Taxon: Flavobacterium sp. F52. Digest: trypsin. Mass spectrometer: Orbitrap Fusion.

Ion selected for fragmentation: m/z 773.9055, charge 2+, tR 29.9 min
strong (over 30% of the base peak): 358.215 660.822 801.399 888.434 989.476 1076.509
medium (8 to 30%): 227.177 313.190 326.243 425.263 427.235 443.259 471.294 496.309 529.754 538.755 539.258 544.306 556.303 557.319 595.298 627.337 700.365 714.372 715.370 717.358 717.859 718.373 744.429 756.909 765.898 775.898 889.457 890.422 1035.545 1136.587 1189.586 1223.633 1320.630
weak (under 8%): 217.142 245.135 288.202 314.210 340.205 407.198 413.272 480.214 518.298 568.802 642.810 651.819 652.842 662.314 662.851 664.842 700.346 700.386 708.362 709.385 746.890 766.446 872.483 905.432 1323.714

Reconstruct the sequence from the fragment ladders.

Converting the precursor at m/z 773.9055 (2+) to neutral mass gives 1545.796 Da.

The y series is read from the C-terminus and starts from water plus a proton (19.018):
y2 288.202: +269.184 = a gap that may be L/I + R (this step gives no order)
y3 425.263: +137.061 = H
y4 556.303: +131.040 = M
y5 627.337: +71.034 = A
y6 714.372: +87.035 = S
y7 801.399: +87.027 = S
y8 888.434: +87.035 = S
y9 989.476: +101.042 = T
y10 1076.509: +87.033 = S
y11 1189.586: +113.077 = L/I
y12 1320.630: +131.044 = M
Gap from the last y ion to MH+: 226.17 = a mass that would fit L/I + L/I

b-ion series, N-terminus onward, starting at 1.007 (a proton):
b2 227.177: +226.170 = a mass that would fit L/I + L/I
b3 358.215: +131.038 = M
b4 471.294: +113.079 = L/I

Combined: [gap 226.170]MLSTSSSAMH[gap 269.184]. These steps give only the mass of each gap. Each L may be isoleucine.

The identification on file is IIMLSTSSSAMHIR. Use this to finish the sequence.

226.170 Da is II, whose residues add up to 226.168.
269.184 Da is IR, whose residues add up to 269.185.
The whole peptide comes to 1545.801 Da, against 1545.796 measured.

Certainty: 99%
Explained peaks:
- b2, 227.177
- y2, 288.202
- b3-H2O, 340.205
- b3, 358.215
- y3, 425.263
- b4, 471.294
- y10-H2O²⁺, 529.754
- y10²⁺, 538.755
- y4, 556.303
- y11²⁺, 595.298
- y5, 627.337
- y12-H2O²⁺, 651.819
- y12²⁺, 660.822
- y13-H2O²⁺, 708.362
- y6, 714.372
- y13²⁺, 717.358
- y13²⁺+i, 717.859
- y7, 801.399
- y8, 888.434
- y9, 989.476
- y10, 1076.509
- y11, 1189.586
- y12, 1320.630